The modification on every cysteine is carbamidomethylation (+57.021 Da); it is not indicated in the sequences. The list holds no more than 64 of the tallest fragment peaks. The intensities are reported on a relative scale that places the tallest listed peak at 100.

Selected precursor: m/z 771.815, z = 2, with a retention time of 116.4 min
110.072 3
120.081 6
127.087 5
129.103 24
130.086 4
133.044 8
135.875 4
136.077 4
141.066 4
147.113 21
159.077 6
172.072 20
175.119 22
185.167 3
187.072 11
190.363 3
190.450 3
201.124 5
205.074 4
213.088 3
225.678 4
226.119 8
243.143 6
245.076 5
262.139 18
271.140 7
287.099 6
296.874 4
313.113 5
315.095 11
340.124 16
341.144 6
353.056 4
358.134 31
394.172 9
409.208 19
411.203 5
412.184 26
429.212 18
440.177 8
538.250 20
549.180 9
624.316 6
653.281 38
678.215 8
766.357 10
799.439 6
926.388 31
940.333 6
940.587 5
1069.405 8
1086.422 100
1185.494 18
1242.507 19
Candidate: ADNGVCCIDEFDK, 99%
Modifications: only the fixed ones
Molecular formula: C62H95N17O25S2
Calculated mass: 1541.6126 Da
Observed mass: 1541.615 Da
Identified fragments: immonium F = 120.08; y1-H2O = 129.10; y1-NH3 = 130.09; immonium C(cam) = 133.04; y1 = 147.11; a2 = 159.08; NG internal = 172.07; b2 = 187.07; DE internal = 245.08; y2 = 262.14; NGV internal = 271.14; DNG internal = 287.10; b4-H2O = 340.12; b4 = 358.13; y3 = 409.21; b5-NH3 = 440.18; y4 = 538.25; CCID internal = 549.18; y5 = 653.28; y6 = 766.36; y7 = 926.39; y8-NH3 = 1069.41; y8 = 1086.42; y9 = 1185.49; y10 = 1242.51

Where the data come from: The analysed material came from Homo sapiens. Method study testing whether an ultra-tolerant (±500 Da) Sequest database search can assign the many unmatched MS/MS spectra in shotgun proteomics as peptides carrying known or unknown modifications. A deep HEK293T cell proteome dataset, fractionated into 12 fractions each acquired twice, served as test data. The peptide ions were fragmented by HCD.